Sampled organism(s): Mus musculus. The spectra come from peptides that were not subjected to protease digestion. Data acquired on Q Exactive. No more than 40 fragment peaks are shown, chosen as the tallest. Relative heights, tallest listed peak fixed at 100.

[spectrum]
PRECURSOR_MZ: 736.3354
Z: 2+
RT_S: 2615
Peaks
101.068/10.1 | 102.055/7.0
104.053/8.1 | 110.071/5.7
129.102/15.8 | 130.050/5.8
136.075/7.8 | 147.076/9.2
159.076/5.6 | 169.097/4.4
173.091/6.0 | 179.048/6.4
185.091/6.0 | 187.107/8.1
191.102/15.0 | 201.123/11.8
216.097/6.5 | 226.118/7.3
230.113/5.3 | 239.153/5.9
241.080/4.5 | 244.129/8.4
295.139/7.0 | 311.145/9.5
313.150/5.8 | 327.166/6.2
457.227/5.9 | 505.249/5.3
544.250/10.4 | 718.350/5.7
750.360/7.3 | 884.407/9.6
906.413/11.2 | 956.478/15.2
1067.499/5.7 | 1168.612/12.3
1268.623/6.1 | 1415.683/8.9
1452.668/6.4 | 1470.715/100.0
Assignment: MGTNKFASQQGMTA
How sure: tentative
Neutral mass: 1470.656 Da
Annotated peaks: 104.05 [imm. M], 173.09 [y2-H2O], 191.10 [y2], 750.36 [b7]